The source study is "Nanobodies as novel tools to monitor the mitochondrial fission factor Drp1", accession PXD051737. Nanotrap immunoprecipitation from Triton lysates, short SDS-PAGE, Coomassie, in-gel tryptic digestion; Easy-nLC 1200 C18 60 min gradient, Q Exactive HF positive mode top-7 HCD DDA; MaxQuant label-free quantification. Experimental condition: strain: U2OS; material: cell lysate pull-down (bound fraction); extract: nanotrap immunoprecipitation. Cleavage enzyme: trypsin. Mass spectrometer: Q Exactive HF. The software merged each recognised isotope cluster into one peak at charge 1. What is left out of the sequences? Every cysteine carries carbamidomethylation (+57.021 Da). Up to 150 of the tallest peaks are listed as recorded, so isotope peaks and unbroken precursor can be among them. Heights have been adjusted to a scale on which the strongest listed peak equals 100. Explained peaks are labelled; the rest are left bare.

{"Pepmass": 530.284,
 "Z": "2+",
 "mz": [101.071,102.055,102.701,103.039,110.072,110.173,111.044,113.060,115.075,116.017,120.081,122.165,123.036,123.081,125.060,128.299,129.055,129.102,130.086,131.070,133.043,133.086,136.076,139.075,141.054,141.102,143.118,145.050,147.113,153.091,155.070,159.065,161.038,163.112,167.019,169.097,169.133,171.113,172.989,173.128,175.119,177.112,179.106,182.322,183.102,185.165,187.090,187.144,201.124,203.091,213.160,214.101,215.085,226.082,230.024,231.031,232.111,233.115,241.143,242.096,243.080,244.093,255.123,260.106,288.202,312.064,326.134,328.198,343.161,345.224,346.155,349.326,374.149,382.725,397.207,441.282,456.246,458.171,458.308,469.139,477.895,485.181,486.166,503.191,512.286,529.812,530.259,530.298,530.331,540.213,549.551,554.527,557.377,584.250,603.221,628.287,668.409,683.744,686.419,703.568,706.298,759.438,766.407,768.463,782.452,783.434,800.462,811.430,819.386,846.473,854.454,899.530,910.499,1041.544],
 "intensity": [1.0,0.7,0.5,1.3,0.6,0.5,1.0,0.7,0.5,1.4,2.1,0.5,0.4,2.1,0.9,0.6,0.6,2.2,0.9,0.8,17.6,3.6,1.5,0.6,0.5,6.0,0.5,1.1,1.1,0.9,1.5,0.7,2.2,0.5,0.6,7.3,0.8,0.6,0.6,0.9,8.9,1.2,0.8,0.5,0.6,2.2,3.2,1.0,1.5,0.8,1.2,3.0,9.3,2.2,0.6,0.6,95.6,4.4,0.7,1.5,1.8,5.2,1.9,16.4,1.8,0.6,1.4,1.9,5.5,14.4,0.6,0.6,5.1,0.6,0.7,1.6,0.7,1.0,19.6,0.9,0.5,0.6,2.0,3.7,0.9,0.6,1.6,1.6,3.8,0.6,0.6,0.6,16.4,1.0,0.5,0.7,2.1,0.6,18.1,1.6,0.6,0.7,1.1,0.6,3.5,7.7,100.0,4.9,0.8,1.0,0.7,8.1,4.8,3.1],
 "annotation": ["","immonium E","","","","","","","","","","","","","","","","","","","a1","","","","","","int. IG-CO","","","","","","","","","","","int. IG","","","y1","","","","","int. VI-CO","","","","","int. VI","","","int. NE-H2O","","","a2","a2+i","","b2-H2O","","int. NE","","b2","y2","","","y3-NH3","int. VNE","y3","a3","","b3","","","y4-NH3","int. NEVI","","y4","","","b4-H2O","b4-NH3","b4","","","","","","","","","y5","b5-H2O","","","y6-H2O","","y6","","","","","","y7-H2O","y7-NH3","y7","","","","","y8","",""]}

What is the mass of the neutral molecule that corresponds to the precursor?
1058.553 Da = 2 × (m/z − 1.00728).

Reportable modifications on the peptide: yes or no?
The answer is no.

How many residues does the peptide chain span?
9 residues long.

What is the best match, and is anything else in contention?
1. CVNEVIGIR - 99%

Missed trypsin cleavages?
None present.